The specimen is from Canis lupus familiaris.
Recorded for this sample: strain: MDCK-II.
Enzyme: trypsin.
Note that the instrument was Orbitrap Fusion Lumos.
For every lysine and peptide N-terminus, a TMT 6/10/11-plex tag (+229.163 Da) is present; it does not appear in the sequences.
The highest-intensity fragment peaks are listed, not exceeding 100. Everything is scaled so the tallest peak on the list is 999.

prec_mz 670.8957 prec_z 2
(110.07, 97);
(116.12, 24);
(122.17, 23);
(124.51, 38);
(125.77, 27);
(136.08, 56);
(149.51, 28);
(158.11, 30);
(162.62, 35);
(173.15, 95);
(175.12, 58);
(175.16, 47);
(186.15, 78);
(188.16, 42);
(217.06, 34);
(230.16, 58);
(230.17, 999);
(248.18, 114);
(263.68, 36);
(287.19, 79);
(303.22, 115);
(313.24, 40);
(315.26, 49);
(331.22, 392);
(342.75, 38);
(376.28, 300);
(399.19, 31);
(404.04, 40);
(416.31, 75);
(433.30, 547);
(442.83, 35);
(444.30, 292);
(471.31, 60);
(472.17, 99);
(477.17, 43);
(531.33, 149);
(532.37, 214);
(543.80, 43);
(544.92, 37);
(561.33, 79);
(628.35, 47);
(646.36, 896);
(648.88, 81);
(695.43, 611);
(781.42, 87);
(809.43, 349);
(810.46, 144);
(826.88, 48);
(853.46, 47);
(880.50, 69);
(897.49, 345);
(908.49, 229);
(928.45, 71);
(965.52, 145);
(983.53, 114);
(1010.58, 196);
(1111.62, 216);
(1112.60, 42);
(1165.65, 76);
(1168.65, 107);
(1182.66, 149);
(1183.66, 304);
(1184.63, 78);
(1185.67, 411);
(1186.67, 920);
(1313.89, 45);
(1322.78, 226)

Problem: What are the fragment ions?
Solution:
376.28 → y1
433.30 → y2
532.37 → y3
695.43 → y4
810.46 → y5
897.49 → y6
1010.58 → y7
331.22 → b1
444.30 → b2
531.33 → b3
646.36 → b4
809.43 → b5
908.49 → b6
965.52 → b7
628.35 → b4-H2O
303.22 → a1
416.31 → a2
880.50 → a6
136.08 → imm Y
230.17 → cleaved tag

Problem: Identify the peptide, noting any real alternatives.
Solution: TLSDYVGK
Confidence: 99%

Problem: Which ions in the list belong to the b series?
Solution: b1, b2, b3, b4, b5, b6 and b7.

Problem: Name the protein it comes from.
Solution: Cilia and flagella associated protein 298 (CFAP298, A0A8C0TUE8), residues 238 to 245.

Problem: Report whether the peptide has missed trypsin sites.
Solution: Missed sites: 0.

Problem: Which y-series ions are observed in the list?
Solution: y1, y2, y3, y4, y5, y6 and y7.